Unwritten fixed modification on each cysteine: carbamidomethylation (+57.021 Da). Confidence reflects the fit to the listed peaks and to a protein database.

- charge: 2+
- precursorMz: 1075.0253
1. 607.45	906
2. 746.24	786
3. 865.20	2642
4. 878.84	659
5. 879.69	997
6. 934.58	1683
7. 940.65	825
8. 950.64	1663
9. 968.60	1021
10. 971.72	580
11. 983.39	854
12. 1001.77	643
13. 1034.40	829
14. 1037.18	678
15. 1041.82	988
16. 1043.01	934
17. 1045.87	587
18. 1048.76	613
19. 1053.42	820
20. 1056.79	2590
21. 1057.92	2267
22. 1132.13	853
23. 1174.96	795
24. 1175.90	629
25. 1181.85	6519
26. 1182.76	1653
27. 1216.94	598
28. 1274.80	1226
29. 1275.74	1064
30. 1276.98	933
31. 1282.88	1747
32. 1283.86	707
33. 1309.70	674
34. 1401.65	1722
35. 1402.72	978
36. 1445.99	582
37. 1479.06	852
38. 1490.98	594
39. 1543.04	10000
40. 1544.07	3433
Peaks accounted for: 1181.85: y10; 1282.88: y11 +T; 1445.99: y12 +Y; 1543.04: y13 +P; 865.20: y14^2 +W; 607.45: b5; 968.60: b8 +PYT; 950.64: b8-H2O; 1048.76: b9-NH3; 940.65: a8; 1182.76: y10+i; 1283.86: y11+i; 1544.07: y13+i
Candidate: LGSYWPYTPSSQM[Oxidation]LYALR (prob. 0.90)
Modifications: oxidation on M13
Molecular formula: C100H145N23O28S
Calculated monoisotopic mass: 2148.0350 Da
Mass error: +0.5 ppm
Share of listed intensity explained: 55%
Bond coverage: 5 of 17
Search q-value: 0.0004
Taxon: Selaginella moellendorffii
Order taken from the database: L1-Y4, P9-R18

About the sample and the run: The biological material was derived from Selaginella moellendorffii. Native extract in Tris/NaCl/NP40 buffer; SEC or triple-column ion exchange (PolyWax, PolyWax, PolyCAT) HPLC fractionation; SP3 or ultrafiltration buffer exchange, reduction/alkylation, trypsin digest, C18 desalting; 75 min data-dependent LC-MS/MS on Orbitrap Fusion/Lumos. Experimental condition: run type: fraction series; material: green tissue; extract: native protein extract, size exclusion chromatography; fraction: SEC fraction 30. Protease used: trypsin. The data come from Orbitrap Fusion Lumos. Fragment masses are of low resolution, good to about 0.5 m/z.